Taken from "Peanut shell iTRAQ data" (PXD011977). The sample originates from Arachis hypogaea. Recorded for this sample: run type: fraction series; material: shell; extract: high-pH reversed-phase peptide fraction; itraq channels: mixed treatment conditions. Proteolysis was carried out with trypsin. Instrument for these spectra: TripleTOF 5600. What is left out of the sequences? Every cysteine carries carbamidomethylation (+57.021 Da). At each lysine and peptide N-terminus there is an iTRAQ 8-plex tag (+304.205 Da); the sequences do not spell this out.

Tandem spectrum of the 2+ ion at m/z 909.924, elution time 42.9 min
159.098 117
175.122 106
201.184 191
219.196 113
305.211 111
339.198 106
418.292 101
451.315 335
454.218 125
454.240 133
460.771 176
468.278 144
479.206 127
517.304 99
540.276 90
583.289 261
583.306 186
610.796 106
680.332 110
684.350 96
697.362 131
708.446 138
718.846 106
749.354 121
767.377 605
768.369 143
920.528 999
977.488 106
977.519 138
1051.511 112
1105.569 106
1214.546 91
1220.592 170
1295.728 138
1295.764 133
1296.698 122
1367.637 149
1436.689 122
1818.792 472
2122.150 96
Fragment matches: y1 at 175.122; y6 at 768.369; y10 at 1214.546; b8 at 1051.511; tag ion at 305.211
Possible peptides:
1) GGADSPFDLDSMFR (0.60)